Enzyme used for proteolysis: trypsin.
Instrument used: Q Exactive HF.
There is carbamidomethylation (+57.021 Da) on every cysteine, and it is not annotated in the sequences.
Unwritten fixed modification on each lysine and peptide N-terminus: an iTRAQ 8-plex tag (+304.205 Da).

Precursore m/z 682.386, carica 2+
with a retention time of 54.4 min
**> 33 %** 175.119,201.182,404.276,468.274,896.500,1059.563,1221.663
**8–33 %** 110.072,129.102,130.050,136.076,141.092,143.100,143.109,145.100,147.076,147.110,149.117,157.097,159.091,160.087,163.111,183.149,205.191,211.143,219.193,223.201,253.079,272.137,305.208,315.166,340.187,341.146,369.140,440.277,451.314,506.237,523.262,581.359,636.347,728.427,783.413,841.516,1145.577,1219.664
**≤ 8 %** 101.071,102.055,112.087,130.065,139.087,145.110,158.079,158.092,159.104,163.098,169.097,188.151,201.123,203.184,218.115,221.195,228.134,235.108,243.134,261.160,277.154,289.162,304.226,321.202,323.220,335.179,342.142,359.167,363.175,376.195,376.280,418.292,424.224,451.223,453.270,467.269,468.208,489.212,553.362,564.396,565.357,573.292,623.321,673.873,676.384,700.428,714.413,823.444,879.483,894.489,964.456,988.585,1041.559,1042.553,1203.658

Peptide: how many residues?
The peptide is 8 residues long.

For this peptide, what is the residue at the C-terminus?
Arginine, i.e. R.

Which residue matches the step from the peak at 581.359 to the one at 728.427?
Difference 147.068, in line with phenylalanine (F) (residue mass 147.068).

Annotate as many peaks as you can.
- y1+, 175.119
- y2+, 289.162
- y3+, 376.195
- y4+, 523.262
- y5+, 636.347
- y6+, 783.413
- y7+, 896.500
- b1+, 468.274
- b2+, 581.359
- b3+, 728.427
- b4+, 841.516
- b5+, 988.585
- y1-NH3+, 158.092
- y2-NH3+, 272.137
- y3-NH3+, 359.167
- y4-NH3+, 506.237
- y7-NH3+, 879.483
- a1+, 440.277
- a2+, 553.362
- a3+, 700.428
- prec-NH3++, 673.873
- imm. R-NH3, 112.087
- imm. Y, 136.076

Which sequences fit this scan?
1. YLFLFSNR [almost certain, 99%]

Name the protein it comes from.
Oplophorus-luciferin 2-monooxygenase non-catalytic subunit (C7M84_004448, A0A423UB44), residues 249 to 256 (not unique: other genes encoding it, 1).

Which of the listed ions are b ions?
b1, b2, b3, b4 and b5.

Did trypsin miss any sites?
None were missed.

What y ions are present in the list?
y1, y2, y3, y4, y5, y6 and y7.